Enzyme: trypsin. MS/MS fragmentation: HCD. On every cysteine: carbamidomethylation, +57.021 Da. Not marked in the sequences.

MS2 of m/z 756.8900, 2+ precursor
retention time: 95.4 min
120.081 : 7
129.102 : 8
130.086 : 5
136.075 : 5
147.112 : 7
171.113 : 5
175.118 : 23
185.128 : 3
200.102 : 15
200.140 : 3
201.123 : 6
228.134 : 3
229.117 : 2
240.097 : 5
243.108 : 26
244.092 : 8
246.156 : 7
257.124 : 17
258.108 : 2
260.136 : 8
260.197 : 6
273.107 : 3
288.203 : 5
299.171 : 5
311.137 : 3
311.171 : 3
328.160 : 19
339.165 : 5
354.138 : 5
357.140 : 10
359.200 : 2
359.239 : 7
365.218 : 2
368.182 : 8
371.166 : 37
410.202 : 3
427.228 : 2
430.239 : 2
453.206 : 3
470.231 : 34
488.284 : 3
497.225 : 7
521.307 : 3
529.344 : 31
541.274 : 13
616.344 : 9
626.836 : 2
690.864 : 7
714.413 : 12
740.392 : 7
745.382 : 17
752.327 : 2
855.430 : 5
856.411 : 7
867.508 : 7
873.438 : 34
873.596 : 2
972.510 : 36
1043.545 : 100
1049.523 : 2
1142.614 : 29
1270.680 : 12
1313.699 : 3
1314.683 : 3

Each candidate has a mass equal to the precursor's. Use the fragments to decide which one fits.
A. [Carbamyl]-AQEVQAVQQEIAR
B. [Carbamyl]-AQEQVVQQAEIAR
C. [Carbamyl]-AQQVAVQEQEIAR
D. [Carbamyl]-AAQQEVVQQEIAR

Option: C; peptide: [Carbamyl]-AQQVAVQEQEIAR.

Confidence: 99%
Fragment assignments: internal-VA = 171.113, y1+ = 175.118, internal-IA = 185.128, internal-QV-CO = 200.140, internal-QV = 228.134, internal-QE-H2O = 240.097, b2+ = 243.108, y2+ = 246.156, internal-QQ = 257.124, internal-QE = 258.108, internal-QVA = 299.171, b3-NH3+ = 354.138, y3+ = 359.239, b3+ = 371.166, internal-QQVA = 427.228, b4-NH3+ = 453.206, b4+ = 470.231, y4+ = 488.284, b5+ = 541.274, y5+ = 616.344, y11-H2O++ = 626.836, y12-H2O++ = 690.864, y6+ = 745.382, y7-H2O+ = 855.430, y7-NH3+ = 856.411, y7+ = 873.438, y8+ = 972.510, y9+ = 1043.545, y10+ = 1142.614, y11+ = 1270.680